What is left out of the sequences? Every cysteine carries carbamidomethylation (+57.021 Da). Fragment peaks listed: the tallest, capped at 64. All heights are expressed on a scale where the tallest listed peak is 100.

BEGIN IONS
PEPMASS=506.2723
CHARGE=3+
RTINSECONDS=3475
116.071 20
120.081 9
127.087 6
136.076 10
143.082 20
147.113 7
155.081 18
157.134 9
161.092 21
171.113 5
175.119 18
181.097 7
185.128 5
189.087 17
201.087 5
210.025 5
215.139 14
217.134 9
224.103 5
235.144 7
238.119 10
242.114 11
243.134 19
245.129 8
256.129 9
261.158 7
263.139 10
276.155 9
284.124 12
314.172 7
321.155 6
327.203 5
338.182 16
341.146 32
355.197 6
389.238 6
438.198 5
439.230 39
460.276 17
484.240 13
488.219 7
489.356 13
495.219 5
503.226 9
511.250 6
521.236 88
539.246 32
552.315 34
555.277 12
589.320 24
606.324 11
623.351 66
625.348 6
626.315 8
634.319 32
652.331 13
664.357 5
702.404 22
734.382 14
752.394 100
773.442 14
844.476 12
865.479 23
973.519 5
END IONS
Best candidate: [+26.0157]-AGEGPTLIEALTYR
Est. probability: 90%
Could also be: none
Monoisotopic mass: 1515.7933 Da | Explained intensity: 63% | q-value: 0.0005 | From protein: Pyruvate dehydrogenase E1 component subunit alpha (pdhA, P74490) | Taxon: Synechocystis sp. | Neutral mass: 1515.795 Da | Order taken from the database: A1-G2
What each peak is: 127.087 -> a2 | 136.076 -> Imm-Y | 155.081 -> b2 | 157.134 -> int(AL-CO) | 175.119 -> y1 | 185.128 -> int(AL) | 201.087 -> int(EA) | 215.139 -> int(TL) | 243.134 -> int(IE) | 256.129 -> a3 | 284.124 -> b3 | 314.172 -> int(IEA) | 321.155 -> y2-NH3 | 338.182 -> y2 | 341.146 -> b4 | 438.198 -> b5 | 439.230 -> y3 | 511.250 -> a6 | 521.236 -> b6-H2O | 539.246 -> b6 | 552.315 -> y4 | 606.324 -> y5-NH3 | 623.351 -> y5 | 634.319 -> b7-H2O | 652.331 -> b7 | 734.382 -> y6-H2O | 752.394 -> y6 | 865.479 -> y7

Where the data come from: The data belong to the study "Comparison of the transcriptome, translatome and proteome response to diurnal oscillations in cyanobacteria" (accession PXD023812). This one is from Synechocystis sp. PCC 6803 substr. GT-I. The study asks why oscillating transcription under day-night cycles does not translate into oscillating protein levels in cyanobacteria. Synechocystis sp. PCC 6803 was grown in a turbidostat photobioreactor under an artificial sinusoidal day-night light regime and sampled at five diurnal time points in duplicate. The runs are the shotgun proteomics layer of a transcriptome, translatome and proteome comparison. The sample: strain: PCC 6803 substrain GT-I; material: cells; medium: BG-11; setting: turbidostat photobioreactor, artificial day-night light regime, 7% CO2. Peptides were produced with trypsin as the protease. Measured on Q Exactive HF (HCD).